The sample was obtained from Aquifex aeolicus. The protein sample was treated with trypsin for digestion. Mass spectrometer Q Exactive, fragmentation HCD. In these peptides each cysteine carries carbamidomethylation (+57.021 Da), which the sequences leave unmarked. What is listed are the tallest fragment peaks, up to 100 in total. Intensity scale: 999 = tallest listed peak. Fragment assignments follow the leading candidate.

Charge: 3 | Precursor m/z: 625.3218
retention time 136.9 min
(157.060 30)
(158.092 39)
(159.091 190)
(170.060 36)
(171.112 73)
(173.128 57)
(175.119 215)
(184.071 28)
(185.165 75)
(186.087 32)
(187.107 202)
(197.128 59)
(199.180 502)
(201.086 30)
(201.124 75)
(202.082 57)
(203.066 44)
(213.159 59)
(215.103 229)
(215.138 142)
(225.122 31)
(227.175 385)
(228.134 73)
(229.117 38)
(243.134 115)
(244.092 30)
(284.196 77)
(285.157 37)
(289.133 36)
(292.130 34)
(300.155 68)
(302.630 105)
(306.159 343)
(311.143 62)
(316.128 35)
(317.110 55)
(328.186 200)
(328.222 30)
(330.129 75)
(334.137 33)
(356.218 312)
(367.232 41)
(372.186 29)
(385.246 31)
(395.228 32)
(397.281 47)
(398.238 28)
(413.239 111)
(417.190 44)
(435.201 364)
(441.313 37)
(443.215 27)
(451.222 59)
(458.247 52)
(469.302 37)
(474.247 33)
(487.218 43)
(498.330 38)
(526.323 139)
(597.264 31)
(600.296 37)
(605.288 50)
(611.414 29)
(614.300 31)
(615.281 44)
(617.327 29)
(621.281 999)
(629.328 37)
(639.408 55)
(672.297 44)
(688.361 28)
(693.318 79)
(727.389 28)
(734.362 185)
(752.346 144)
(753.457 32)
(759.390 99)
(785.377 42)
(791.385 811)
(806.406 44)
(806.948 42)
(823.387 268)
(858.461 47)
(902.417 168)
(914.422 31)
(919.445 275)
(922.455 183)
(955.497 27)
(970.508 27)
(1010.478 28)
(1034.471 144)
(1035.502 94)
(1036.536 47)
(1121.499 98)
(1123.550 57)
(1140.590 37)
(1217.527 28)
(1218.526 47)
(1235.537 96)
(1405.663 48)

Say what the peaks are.
175.119 y1 +R, 306.159 y2 +M, 435.201 y3 +E, 621.281 y4 +W, 311.143 y4^2, 734.362 y5 +L, 791.385 y6 +G, 919.445 y7 +Q, 1034.471 y8 +D, 1121.499 y9 +S, 1235.537 y10 +N, 1405.663 y12 +GL, 227.175 b2 +IL, 356.218 b3 +E, 469.302 b4 +I, 526.323 b5 +G, 639.408 b6 +L, 753.457 b7 +N, 1140.590 b11, 158.092 y1-NH3, 289.133 y2-NH3, 417.190 y3-H2O, 302.630 y4-NH3^2, 902.417 y7-NH3, 451.222 y7-H2O^2, 1217.527 y10-H2O, 1218.526 y10-NH3, 1123.550 b11-NH3, 199.180 a2, 328.222 a3, 498.330 a5, 611.414 a6, 171.112 internal IG, 184.071 internal NS-H2O, 186.087 internal QG, 202.082 internal NS, 203.066 internal SD, 215.138 internal LE-CO, 225.122 internal LE-H2O, 228.134 internal LN, 243.134 internal LE, 244.092 internal DQ, 284.196 internal IGL, 285.157 internal GLN, 300.155 internal EIG, 316.128 internal WE, 317.110 internal NSD, 372.186 internal GLNS, 398.238 internal IGLN, 413.239 internal LEIG, 159.091 Imm-W

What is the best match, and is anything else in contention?
1. ILEIGLNSDQGLWEMR 0.99

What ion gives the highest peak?
At m/z 621.281 the ion is y4, which denotes the last 4 residues (WEMR), charge 1+.

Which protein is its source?
Ferredoxin oxidoreductase beta subunit (forB1, O67255), residues 241 to 256.

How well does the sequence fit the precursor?
The calculated value is m/z 625.3207, and the resulting error is +1.7 ppm.

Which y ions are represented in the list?
y1, y2, y3, y4, y5, y6, y7, y8, y9, y10 and y12.